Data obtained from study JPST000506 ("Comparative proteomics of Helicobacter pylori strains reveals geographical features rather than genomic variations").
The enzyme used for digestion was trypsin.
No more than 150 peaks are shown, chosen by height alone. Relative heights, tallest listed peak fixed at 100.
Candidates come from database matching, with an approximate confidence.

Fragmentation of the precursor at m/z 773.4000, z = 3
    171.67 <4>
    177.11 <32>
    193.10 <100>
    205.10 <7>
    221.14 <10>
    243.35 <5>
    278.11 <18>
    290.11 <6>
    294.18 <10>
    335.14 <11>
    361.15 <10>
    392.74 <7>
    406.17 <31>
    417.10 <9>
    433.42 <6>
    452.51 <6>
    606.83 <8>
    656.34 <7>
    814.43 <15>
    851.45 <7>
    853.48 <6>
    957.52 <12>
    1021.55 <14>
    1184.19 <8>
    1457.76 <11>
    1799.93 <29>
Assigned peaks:
  294.18 y2 +FK
  1457.76 y11
  814.43 y13++ +GL
  1799.93 y15 +TA
  278.11 b2 +[Carbamidomethyl]-YG
  335.14 b3 +G
  406.17 b4 +A
  193.10 a1
ID: [Carbamidomethyl]-YGGAITAGLFLNEFIRDEFK
Match confidence: outside chance
Could also be: nothing close